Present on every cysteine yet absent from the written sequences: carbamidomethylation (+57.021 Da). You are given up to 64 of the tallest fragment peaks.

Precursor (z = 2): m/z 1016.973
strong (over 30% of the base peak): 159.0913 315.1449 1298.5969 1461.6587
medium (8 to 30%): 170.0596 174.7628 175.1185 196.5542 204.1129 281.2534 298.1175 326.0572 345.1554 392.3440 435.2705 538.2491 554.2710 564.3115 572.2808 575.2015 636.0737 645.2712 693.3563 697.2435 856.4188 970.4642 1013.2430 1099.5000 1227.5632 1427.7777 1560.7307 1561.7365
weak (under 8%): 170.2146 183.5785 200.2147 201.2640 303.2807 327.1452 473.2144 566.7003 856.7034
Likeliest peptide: GTWQVYAQENYEEFLR
Conf.: 99%
Alternatives: none
Elemental formula: C93H129N23O29
Explained intensity: 71%
Backbone bonds with an ion: 12 of 15
Peptide ends: one end was not made by the enzyme
Order not shown by the fragments: G1-W3, F14-L15
Peaks accounted for: imm. W = 159.0913, y1 = 175.1185, internal WQ = 315.1449, b3-H2O = 327.1452, b3 = 345.1554, y3 = 435.2705, b4 = 473.2144, b5-H2O = 554.2710, y4 = 564.3115, b5 = 572.2808, y5 = 693.3563, y6 = 856.4188, y7 = 970.4642, y8 = 1099.5000, y9 = 1227.5632, y10 = 1298.5969, y11 = 1461.6587, y12 = 1560.7307, y12 isotope = 1561.7365

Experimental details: Organism of origin: Sparus aurata. Label-free shotgun proteomics of gilthead seabream liver to characterise the hepatic stress response. Three separate trials (overcrowding, repeated net handling with air exposure, and hypoxia) each compared a control group with a challenged group in triplicate tanks, with two fish sampled per tank. Sample conditions: material: liver; trial: overcrowding; time: 54 days. Cleaved with trypsin. Instrument for these spectra: Q Exactive.